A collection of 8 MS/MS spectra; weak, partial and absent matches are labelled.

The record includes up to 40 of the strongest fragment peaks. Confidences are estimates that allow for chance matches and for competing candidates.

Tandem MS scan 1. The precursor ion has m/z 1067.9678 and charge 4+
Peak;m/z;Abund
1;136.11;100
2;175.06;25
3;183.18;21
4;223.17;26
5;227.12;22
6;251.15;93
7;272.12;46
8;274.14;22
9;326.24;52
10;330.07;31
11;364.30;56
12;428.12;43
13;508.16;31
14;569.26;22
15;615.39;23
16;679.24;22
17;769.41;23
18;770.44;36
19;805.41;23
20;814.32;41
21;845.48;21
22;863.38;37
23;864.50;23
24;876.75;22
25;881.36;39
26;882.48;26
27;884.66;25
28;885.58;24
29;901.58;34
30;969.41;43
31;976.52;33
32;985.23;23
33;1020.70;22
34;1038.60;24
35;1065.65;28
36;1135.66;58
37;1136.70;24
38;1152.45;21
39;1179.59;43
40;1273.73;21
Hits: no peptide assigned

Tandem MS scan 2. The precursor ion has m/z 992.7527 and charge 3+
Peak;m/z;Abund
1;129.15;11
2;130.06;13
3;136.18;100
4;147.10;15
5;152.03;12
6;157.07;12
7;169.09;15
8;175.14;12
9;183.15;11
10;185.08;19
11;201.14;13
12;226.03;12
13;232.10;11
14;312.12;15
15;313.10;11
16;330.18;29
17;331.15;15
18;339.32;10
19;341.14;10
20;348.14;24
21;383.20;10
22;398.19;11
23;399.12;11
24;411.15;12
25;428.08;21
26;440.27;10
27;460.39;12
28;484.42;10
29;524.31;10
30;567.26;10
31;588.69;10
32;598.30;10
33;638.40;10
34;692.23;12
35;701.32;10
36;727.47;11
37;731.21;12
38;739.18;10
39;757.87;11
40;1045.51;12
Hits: unassigned

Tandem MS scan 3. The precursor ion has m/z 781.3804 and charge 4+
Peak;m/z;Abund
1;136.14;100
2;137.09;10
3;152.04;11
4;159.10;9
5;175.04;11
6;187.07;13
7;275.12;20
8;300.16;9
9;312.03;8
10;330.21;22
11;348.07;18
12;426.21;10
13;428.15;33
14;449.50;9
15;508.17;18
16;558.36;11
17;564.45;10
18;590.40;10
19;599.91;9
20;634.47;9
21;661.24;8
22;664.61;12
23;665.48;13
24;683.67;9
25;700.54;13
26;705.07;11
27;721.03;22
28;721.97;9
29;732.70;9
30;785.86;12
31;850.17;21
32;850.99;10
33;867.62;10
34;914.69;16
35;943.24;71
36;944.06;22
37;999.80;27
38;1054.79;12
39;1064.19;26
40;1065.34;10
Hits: no confident match

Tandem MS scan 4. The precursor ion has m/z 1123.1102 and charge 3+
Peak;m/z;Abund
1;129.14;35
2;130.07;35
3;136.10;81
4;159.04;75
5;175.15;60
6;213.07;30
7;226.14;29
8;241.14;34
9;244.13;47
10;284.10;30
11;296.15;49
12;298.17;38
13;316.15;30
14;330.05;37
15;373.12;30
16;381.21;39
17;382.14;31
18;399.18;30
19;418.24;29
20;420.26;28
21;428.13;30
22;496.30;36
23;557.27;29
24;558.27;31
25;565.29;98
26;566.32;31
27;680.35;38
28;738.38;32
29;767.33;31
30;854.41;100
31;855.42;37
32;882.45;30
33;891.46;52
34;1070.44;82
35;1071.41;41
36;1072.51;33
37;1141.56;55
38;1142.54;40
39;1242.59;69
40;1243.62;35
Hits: no confident match

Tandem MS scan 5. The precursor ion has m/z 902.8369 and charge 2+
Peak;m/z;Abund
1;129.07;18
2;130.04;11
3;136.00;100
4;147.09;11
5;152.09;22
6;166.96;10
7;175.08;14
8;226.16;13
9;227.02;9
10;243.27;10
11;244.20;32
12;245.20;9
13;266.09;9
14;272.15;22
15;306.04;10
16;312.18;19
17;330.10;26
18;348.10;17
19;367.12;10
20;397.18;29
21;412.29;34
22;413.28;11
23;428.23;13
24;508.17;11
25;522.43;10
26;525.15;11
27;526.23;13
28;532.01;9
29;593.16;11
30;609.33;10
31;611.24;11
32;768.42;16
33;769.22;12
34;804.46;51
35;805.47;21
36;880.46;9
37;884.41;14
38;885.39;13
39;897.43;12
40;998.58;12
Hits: unassigned

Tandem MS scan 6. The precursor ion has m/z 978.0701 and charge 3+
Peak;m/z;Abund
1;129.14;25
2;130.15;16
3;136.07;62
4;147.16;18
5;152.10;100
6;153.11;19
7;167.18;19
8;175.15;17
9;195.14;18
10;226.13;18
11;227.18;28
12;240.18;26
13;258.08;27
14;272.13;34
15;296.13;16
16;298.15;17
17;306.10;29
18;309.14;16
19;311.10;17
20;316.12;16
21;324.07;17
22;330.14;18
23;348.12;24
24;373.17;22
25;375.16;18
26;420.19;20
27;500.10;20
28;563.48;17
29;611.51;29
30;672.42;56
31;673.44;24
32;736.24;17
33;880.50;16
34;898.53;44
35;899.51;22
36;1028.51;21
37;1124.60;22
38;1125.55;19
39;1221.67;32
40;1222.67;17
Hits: no reliable match

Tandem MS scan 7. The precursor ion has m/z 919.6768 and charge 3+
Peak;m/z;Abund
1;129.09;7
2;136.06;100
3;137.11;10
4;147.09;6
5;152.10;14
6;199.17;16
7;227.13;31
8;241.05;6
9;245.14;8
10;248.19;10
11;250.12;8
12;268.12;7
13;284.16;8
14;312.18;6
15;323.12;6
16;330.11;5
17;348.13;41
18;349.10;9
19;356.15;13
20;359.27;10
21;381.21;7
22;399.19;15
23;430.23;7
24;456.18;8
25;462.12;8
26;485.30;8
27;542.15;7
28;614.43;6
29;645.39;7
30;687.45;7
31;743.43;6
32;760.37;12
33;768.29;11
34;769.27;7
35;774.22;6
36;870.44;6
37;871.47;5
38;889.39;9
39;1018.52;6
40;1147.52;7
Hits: no reliable match

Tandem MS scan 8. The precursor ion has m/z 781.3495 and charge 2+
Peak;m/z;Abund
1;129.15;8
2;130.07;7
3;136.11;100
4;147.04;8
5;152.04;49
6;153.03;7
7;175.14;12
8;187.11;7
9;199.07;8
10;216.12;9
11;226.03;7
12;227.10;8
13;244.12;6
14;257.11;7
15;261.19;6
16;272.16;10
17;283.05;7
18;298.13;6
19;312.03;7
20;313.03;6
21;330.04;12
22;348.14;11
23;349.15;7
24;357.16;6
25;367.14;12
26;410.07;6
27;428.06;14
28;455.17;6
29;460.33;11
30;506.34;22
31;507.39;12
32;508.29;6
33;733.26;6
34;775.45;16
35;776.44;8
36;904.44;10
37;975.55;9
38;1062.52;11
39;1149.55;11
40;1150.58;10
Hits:
1) VSQSSAESLS(ph)PSFR | probable, 90%
2) VSQSSAES(ph)LSPSFR | outside chance, 10%
What each peak is (first sequence): 175.14 -> y1+, 187.11 -> b2+, 298.13 -> b3-NH3+, 506.34 -> y4+, 775.45 -> y7-H3PO4+, 904.44 -> y8-H3PO4+, 975.55 -> y9-H3PO4+, 1062.52 -> y10-H3PO4+, 1149.55 -> y11-H3PO4+, 1150.58 -> y11-H3PO4+ isotope

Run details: Sample organism: Mus musculus. MS instrument: Orbitrap Fusion Lumos. Fragment tolerance: 0.5 m/z.